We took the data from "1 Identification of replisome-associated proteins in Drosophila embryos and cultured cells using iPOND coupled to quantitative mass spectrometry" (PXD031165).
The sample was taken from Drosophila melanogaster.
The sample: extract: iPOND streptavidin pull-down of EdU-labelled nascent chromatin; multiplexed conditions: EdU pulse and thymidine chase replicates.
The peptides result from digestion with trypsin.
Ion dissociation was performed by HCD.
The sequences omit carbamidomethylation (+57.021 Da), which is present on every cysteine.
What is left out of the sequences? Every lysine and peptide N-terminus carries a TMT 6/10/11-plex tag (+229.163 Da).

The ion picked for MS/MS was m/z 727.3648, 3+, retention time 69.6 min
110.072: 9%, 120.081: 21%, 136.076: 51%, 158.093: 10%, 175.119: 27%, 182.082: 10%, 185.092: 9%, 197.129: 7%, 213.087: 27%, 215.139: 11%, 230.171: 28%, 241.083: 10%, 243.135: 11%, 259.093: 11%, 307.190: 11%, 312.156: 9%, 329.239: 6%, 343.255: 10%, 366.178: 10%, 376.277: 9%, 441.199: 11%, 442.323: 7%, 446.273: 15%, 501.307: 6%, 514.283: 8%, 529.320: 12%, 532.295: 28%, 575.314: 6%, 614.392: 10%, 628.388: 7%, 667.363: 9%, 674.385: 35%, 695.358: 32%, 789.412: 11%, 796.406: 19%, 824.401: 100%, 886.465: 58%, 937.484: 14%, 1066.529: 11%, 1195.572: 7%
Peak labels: [(136.076, "immonium Y"), (158.093, "y1-NH3"), (175.119, "y1"), (185.092, "internal PD-CO"), (197.129, "internal VP"), (213.087, "internal PD"), (215.139, "internal EI-CO"), (230.171, "intact tag"), (241.083, "internal EE-H2O"), (243.135, "internal EI"), (259.093, "internal EE"), (312.156, "internal VPD"), (441.199, "internal EVPD"), (446.273, "y4"), (514.283, "b4-H2O"), (532.295, "b4"), (575.314, "y5"), (667.363, "a5"), (674.385, "y6"), (695.358, "b5"), (789.412, "y7"), (796.406, "a6"), (824.401, "b6"), (886.465, "y8"), (937.484, "b7"), (1066.529, "b8"), (1195.572, "b9")]
Ranked matches:
1. GSGTYEIEEVPDVELGTR | 0.90
Modifications: only the fixed ones; Molecular formula: C91[13C]4H151N22[15N]O35; Calculated monoisotopic mass: 2179.0847 Da; Precursor mass error: -5.6 ppm; Explained intensity: 82%; Cleavages seen: 12 of 17; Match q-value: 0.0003; Neutral mass: 2179.073 Da; Specificity: one end was not made by the enzyme; Order taken from the database: G1-T4, L15-T17